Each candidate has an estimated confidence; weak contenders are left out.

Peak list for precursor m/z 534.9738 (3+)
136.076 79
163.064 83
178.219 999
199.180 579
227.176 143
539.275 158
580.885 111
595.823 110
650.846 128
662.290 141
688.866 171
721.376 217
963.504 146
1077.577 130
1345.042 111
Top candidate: LISVLNK(gg)STGEVTK (fairly confident, 90%)
Elemental formula: C69H123N19O24 | Monoisotopic mass: 1601.8988 Da | Backbone bonds with an ion: 5 of 13 | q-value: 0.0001 | Protein: HBS1-like protein (HBS1L, Q9Y450) | Position in protein: 616-629
Marked peaks: a2 (199.180); b2 (227.176); y9^2+ (539.275); y10^2+ (595.823); y12^2+ (688.866); y7 (721.376); y8 (963.504)

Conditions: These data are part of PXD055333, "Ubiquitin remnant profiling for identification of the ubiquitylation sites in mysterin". Source organism: Homo sapiens. Conditions of this sample: strain: HEK293T; material: cells; extract: K-ε-GG ubiquitin remnant peptide enrichment. enzyme=trypsin. The fragmentation method was HCD, and the measurements were made on Orbitrap Fusion Lumos.